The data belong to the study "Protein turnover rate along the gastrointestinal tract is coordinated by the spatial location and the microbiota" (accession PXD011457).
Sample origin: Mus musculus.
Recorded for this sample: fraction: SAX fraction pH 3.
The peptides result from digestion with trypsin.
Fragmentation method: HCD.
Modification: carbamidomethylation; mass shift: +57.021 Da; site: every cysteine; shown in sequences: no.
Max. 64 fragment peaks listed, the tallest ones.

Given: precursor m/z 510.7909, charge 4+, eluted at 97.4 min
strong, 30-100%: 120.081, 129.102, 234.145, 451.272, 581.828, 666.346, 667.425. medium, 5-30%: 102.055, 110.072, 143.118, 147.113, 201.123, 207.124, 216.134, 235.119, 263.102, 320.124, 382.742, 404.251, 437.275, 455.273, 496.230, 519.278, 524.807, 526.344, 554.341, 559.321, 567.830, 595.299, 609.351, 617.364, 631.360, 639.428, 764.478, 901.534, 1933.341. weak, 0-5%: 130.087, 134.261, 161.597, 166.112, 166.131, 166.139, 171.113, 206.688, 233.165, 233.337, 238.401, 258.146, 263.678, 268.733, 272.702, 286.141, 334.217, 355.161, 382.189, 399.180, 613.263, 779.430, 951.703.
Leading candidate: VARGAVLPHFNVLFDGLSK, probability 99%
Modified residues: none | Elemental formula: C95H150N26O24 | Theoretical neutral mass: 2039.1316 Da | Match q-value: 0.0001 | Protein match: Protein VAC14 homolog (Vac14, Q80WQ2) | Protein positions: 123-141
Peak identities: 110.072 [Imm-H]; 120.081 [Imm-F]; 129.102 [y1-H2O+]; 130.087 [y1-NH3+]; 143.118 [a2+]; 147.113 [y1+]; 171.113 [b2+]; 201.123 [int. LS]; 207.124 [int. PH-CO]; 216.134 [y2-H2O+]; 234.145 [y2+]; 235.119 [int. PH]; 258.146 [int. GLS]; 263.102 [int. FD]; 286.141 [int. DGL]; 320.124 [int. FDG]; 334.217 [b7++]; 382.189 [int. PHF]; 382.742 [b8++]; 399.180 [int. HFN]; 404.251 [y4+]; 451.272 [b9++]; 455.273 [b5+]; 496.230 [int. PHFN]; 519.278 [y5+]; 524.807 [b10++]; 526.344 [a6+]; 554.341 [b6+]; 581.828 [b11++]; 595.299 [int. PHFNV]; 631.360 [b12++]; 639.428 [a7+]; 666.346 [y6+]; 667.425 [b7+]; 764.478 [b8+]; 779.430 [y7+]; 901.534 [b9+]